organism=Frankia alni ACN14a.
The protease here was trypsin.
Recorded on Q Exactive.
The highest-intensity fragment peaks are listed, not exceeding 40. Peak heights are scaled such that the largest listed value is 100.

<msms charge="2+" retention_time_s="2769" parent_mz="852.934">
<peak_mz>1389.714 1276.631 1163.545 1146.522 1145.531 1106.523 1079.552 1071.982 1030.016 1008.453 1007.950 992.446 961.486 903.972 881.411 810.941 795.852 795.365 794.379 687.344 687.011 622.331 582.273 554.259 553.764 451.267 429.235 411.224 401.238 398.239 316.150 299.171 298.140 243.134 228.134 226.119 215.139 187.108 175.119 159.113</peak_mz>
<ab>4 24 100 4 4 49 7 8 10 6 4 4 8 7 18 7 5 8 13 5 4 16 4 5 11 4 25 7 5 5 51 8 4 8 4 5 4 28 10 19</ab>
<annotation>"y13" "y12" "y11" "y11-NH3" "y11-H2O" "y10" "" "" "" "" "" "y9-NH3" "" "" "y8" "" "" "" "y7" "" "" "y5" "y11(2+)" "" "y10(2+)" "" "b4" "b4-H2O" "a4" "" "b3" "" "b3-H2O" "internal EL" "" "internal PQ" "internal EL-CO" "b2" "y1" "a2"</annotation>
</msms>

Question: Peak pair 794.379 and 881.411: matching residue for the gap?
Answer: A residue mass of 87.032, that of serine (S), matches the observed gap of 87.032.

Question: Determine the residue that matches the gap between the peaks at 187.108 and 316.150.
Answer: The gap amounts to 129.042; the matching residue is glutamate (E) at residue mass 129.043.

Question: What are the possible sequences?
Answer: SVELLGPQSGDTQAFR (confidence 99%)

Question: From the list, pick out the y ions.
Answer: y1, y5, y7, y8, y10, y11, y12 and y13.

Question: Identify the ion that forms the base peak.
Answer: m/z 1163.545 is y11: the last 11 residues (GPQSGDTQAFR), charge 1+.